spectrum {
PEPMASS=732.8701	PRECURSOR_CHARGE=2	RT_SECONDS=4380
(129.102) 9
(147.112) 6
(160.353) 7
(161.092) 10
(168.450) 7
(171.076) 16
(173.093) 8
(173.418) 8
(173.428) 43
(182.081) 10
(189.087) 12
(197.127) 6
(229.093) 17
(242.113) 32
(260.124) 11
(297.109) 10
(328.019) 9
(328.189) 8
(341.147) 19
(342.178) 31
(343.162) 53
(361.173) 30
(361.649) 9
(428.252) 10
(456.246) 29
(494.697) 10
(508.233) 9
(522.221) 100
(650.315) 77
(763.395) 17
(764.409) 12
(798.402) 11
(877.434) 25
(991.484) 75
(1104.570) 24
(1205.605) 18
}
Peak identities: y1 +Y 182.081, y2 +D 297.109, y5 +PGA 522.221, y6 +K 650.315, y7 +I 763.395, y8 +N 877.434, y9 +N 991.484, y10 +I 1104.570, y11 +T 1205.605, b2 +ST 189.087, b3 +A 260.124, b4 +T 361.173, b2-H2O 171.076, b3-H2O 242.113, b4-H2O 343.162, b5-H2O 456.246, b8-NH3 798.402, a2 161.092, TA internal 173.093, NN internal 229.093, PGAD internal 341.147, INN internal 342.178
Best candidate: STATINNIKPGADY
Estimated confidence: almost certain, 99%
Calculated monoisotopic mass: 1463.7256 Da; Intensity explained: 81%; Protein's organism: Mus musculus; Neutral mass: 1463.726 Da; Termini: one end was not made by the enzyme; Order not fixed by the main ion series: S1-T2, P10-A12

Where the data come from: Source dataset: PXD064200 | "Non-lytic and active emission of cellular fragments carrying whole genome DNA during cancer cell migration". Sample origin: Mus musculus. Digest: trypsin. Recorded on Orbitrap Fusion.